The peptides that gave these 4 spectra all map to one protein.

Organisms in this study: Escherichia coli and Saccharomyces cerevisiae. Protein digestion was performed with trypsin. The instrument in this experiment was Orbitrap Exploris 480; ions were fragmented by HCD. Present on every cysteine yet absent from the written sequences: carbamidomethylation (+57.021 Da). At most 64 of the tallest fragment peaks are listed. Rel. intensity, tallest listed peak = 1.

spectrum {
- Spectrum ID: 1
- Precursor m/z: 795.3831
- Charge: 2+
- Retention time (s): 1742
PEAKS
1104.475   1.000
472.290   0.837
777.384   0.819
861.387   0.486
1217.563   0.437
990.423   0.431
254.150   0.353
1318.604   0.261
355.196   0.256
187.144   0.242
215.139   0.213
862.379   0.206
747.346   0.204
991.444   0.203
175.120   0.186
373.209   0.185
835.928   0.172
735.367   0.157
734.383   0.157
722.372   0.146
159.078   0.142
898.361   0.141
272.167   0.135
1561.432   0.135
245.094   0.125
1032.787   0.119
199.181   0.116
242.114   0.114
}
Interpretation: ASLTLNENCDPTVR
Assignment confidence: 0.99
Interpreted peaks: 175.120 (y1 +R) | 472.290 (y4 +PTV) | 747.346 (y6 +CD) | 861.387 (y7 +N) | 990.423 (y8 +E) | 1104.475 (y9 +N) | 1217.563 (y10 +L) | 1318.604 (y11 +T) | 159.078 (b2 +AS) | 373.209 (b4 +LT) | 254.150 (b3-H2O) | 355.196 (b4-H2O) | 187.144 (internal LT-CO) | 215.139 (internal LT)

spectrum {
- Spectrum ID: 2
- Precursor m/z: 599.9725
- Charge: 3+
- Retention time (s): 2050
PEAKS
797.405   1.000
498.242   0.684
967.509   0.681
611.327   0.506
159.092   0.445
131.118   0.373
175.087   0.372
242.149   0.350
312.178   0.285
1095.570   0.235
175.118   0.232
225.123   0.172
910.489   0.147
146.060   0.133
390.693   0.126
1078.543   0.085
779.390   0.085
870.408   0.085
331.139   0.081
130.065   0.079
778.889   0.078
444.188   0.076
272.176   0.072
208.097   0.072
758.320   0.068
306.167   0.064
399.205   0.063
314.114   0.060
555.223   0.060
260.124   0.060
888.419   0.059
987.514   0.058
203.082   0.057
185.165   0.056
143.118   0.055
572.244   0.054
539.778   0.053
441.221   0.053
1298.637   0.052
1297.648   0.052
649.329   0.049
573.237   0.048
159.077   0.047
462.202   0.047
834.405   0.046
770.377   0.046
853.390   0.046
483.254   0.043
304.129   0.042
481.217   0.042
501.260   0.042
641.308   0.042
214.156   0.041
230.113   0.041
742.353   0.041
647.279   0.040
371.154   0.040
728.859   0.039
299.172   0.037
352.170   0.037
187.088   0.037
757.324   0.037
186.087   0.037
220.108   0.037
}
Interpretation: IQTGTW(+15.99)QGIWLGEHR
Assignment confidence: 0.90
Interpreted peaks: 175.118 (y1 +R) | 312.178 (y2 +H) | 441.221 (y3 +E) | 498.242 (y4 +G) | 611.327 (y5 +L) | 306.167 (y5^2) | 797.405 (y6 +W) | 399.205 (y6^2) | 910.489 (y7 +I) | 967.509 (y8 +G) | 1095.570 (y9 +Q) | 1297.648 (y10 +W(+15.99)) | 649.329 (y10^2) | 778.889 (y13^2 +TGT) | 242.149 (b2 +IQ) | 501.260 (b5 +TGT) | 888.419 (b8 +W(+15.99)QG) | 481.217 (y4-NH3) | 779.390 (y6-H2O) | 390.693 (y6-NH3^2) | 1078.543 (y9-NH3) | 539.778 (y9-NH3^2) | 770.377 (y13-NH3^2) | 834.405 (y14-NH3^2) | 225.123 (b2-NH3) | 483.254 (b5-H2O) | 870.408 (b8-H2O) | 214.156 (a2) | 159.077 (internal TG) | 186.087 (internal QG) | 230.113 (internal QT) | 260.124 (internal TGT) | 299.172 (internal QGI) | 304.129 (internal TW(+15.99)) | 331.139 (internal W(+15.99)Q) | 159.092 (immonium W)

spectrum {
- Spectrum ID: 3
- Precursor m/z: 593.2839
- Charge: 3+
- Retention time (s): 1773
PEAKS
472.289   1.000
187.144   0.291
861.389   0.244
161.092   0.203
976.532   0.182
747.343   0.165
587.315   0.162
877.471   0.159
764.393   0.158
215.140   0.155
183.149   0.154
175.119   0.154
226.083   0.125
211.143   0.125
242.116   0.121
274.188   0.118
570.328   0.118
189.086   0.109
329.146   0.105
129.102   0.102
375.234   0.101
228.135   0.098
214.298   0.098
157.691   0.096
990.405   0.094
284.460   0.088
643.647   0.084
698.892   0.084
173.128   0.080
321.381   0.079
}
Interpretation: TSASLTLNENCDPTVR
Assignment confidence: 0.99
Interpreted peaks: 175.119 (y1 +R) | 274.188 (y2 +V) | 375.234 (y3 +T) | 472.289 (y4 +P) | 587.315 (y5 +D) | 747.343 (y6 +C) | 861.389 (y7 +N) | 189.086 (b2 +TS) | 228.135 (y4-NH3^2) | 242.116 (b3-H2O) | 329.146 (b4-H2O) | 161.092 (a2) | 187.144 (internal LT-CO) | 215.140 (internal LT)

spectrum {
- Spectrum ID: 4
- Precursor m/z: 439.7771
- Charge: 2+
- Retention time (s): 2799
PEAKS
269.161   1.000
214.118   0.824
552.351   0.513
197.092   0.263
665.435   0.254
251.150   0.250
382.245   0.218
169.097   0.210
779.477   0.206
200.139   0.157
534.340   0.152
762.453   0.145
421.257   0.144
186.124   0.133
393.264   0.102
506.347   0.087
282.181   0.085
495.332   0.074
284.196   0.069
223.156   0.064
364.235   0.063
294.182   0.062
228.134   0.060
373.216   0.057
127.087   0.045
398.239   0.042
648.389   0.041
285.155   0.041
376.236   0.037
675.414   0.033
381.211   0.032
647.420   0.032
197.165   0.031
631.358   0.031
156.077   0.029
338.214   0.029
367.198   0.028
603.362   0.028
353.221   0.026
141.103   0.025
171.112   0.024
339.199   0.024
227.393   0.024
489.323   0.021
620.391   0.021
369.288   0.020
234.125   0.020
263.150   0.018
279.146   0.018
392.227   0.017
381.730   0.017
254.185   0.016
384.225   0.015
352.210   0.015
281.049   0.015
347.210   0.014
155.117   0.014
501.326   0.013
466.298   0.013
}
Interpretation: VNIGLLHL
Assignment confidence: 0.99
Interpreted peaks: 269.161 (y2 +HL) | 382.245 (y3 +L) | 495.332 (y4 +L) | 552.351 (y5 +G) | 665.435 (y6 +I) | 779.477 (y7 +N) | 214.118 (b2 +VN) | 384.225 (b4 +IG) | 251.150 (y2-H2O) | 364.235 (y3-H2O) | 762.453 (y7-NH3) | 381.730 (y7-NH3^2) | 197.092 (b2-NH3) | 367.198 (b4-NH3) | 186.124 (a2) | 171.112 (internal IG) | 200.139 (internal NI-CO) | 228.134 (internal NI) | 284.196 (internal IGL) | 285.155 (internal NIG) | 398.239 (internal NIGL) | 421.257 (internal GLLH)

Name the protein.
UPF0047 protein YjbQ (yjbQ, P0AF49, Escherichia coli).

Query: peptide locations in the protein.
VNIGLLHL (33-40), TSASLTLNENCDPTVR (45-60), ASLTLNENCDPTVR (47-60), IQTGTWQGIWLGEHR (109-123).

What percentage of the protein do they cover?
That is 39 of 138 residues, so 28%.